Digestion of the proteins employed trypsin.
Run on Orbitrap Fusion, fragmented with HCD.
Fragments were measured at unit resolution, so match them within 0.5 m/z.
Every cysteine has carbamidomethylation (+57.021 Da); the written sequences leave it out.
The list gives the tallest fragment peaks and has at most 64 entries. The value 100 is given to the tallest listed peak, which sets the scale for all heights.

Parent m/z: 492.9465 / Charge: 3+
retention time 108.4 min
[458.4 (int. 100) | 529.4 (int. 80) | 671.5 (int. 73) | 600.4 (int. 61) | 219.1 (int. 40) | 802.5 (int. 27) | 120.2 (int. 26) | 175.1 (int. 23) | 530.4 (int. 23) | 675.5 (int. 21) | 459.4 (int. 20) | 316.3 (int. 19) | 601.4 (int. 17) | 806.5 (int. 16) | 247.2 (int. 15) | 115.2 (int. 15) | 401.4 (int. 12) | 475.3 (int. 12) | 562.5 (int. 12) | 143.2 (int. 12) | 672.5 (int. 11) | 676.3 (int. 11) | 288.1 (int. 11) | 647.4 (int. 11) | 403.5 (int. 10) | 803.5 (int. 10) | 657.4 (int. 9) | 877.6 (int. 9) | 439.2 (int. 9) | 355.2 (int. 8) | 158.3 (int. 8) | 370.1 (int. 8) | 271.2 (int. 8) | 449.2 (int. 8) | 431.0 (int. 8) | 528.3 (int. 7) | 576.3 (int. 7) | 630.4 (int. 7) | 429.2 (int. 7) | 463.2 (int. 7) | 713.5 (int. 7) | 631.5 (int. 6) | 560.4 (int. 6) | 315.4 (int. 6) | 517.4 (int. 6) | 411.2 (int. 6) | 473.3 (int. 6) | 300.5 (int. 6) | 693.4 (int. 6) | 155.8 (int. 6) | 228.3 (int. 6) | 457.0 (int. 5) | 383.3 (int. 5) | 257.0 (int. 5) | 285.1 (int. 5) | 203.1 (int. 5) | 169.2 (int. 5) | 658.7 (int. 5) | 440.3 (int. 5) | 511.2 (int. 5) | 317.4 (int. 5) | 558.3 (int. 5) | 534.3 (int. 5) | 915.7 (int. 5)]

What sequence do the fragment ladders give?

Converting the precursor at m/z 492.9465 (3+) to neutral mass gives 1475.818 Da.

y ions in order from the C-terminus, measured from water plus a proton (19.018):
y1 175.1: +156.1 = R
y3 401.4: +226.3 = possibly E + P, or L/I + L/I (order not shown)
y4 458.4: +57.0 = G
y5 529.4: +71.0 = A
y6 600.4: +71.0 = A
y7 671.5: +71.1 = A
y8 802.5: +131.0 = M
y9 915.7: +113.2 = L/I
From the final y ion to the full peptide (MH+): 561.1 = residues not identified by this step

b series, read from the N-terminus, beginning at a proton (1.007):
b2 247.2: +246.2 = possibly D + M, or F + V, or M(+15.99) + V (order not shown)
b4 449.2: +202.0 = possibly A + M, or D + S, or T + T (order not shown)
b5 562.5: +113.3 = L/I
b6 675.5: +113.0 = L/I
b7 806.5: +131.0 = M
b8 877.6: +71.1 = A

Sequence with mass gaps: [246.2][202.0]LLMAAAG[226.3]R. Any L could be I.

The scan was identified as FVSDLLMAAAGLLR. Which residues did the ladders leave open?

246.2: FV, 246.137 by calculation
202.0: SD, 202.059 by calculation
226.3: LL, 226.168 by calculation
Whole peptide: calculated 1475.817 Da, measured 1475.818.

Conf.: very high
Explained peaks:
ion	m/z
imm F	120.2
y1	175.1
a2	219.1
b2	247.2
y2-NH3	271.2
b3-H2O	316.3
y3	401.4
b8^2	439.2
b4	449.2
y4	458.4
y4 iso1	459.4
y5	529.4
y5 iso1	530.4
a5	534.3
b5	562.5
y6	600.4
y6 iso1	601.4
a6	647.4
y7	671.5
y7 iso1	672.5
b6	675.5
b6 iso1	676.3
y8	802.5
y8 iso1	803.5
b7	806.5
b8	877.6
y9	915.7